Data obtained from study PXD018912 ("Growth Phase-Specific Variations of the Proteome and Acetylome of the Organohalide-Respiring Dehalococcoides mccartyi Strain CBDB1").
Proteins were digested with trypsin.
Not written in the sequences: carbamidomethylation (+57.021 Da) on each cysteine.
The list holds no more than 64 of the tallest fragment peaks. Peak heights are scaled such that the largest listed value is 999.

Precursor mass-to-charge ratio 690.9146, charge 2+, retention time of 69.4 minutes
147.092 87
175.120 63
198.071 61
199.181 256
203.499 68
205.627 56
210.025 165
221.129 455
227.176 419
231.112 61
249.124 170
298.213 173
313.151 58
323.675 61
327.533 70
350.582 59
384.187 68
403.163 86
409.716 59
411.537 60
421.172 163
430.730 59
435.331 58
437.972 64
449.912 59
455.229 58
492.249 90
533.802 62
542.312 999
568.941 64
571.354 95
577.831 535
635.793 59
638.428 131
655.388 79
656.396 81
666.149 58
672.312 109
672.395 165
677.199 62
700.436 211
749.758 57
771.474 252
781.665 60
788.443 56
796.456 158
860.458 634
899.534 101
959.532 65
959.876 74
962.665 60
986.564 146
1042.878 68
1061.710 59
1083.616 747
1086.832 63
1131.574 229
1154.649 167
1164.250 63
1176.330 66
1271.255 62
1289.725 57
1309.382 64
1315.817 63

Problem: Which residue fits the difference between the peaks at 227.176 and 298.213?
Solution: The observed gap, 71.037, agrees with the residue mass of alanine (A), 71.037.

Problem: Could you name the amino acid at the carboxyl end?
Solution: Arginine (R).

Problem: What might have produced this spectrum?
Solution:
  LLAPSQAGEIIIR (almost certain)

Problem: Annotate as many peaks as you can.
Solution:
mz,ion
175.120,y1
199.181,a2
227.176,b2
298.213,b3
313.151,internal PSQ
384.187,internal APSQ
533.802,y10-NH3 2+
542.312,y10 2+
577.831,y11 2+
700.436,y6
771.474,y7
899.534,y8
986.564,y9
1083.616,y10
1154.649,y11

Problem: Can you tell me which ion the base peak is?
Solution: The peak at m/z 542.312 comes from y10 2+, that is, the last 10 residues (PSQAGEIIIR), charge 2+.

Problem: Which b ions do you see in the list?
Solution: b2 and b3.

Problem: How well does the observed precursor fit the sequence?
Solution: The calculated m/z is 690.9141, so the error is +0.7 ppm.